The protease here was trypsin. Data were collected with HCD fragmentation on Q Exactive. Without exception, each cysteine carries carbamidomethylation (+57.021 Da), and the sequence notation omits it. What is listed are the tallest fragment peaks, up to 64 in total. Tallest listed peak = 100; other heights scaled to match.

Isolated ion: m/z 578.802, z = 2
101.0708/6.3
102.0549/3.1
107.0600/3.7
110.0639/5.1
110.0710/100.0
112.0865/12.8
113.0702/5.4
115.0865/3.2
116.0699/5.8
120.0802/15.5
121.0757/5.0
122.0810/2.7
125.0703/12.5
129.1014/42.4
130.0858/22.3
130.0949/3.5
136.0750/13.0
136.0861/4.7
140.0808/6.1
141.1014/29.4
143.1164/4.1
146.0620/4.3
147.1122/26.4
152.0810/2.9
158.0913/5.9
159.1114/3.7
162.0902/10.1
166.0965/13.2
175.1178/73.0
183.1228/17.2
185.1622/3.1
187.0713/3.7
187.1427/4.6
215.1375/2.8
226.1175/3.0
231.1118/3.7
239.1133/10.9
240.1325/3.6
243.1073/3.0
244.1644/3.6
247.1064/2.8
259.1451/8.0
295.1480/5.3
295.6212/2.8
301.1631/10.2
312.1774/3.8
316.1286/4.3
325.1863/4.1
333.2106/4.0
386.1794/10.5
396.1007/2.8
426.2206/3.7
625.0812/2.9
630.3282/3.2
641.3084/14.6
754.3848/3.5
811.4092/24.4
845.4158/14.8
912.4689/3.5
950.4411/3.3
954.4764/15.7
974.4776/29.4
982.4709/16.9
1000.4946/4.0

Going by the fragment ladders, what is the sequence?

With a charge of 2+, the precursor at m/z 578.802 amounts to 1155.589 Da as a neutral molecule.

The y series goes from the C-terminus, and its starting value is water plus a proton (19.018):
y1 175.1178: +156.1000 = R
y2 312.1774: +137.0596 = H
y3 426.2206: +114.0432 = N
y5 641.3084: +215.0878 = perhaps N + T, or Q + S (order unknown)
y6 754.3848: +113.0764 = L/I
y7 811.4092: +57.0244 = G
y8 974.4776: +163.0684 = Y
The gap from the last y ion to the whole peptide (MH+) is 182.12, which corresponds to R with the terminal +26.02

b ions read from the N-terminal end; the starting point is a proton (1.007):
b1 183.1228: +182.1155 = R with the terminal +26.02
b ion 630.3282: +447.2054 = a gap of unknown composition
b ion 845.4158: +215.0876 = perhaps N + T, or Q + S (order unknown)
b ion 982.4709: +137.0551 = H
Subtract the last b ion from the whole peptide (MH+, less water): 156.12 = R

The complement of y 641.3084 lies 114.03 from b 630.3282: N
The complement of y 426.2206 lies 101.06 from b 630.3282: T

The matched peptide reads (+26.02)-RYGLNTNHR and has a calculated mass of 1155.590 Da. Note that the steps do not separate L from I.

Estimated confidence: 0.85
Ion assignments: y1 = 175.1178 | y2 = 312.1774 | y3 = 426.2206 | y5 = 641.3084 | y6 = 754.3848 | y7 = 811.4092 | y8 = 974.4776 | b1 = 183.1228 | b5 = 630.3282 | b7 = 845.4158 | b8 = 982.4709 | y1-NH3 = 158.0913 | y2-NH3 = 295.1480 | b3-NH3 = 386.1794 | immonium H = 110.0710 | immonium R-NH3 = 112.0865 | immonium Y = 136.0750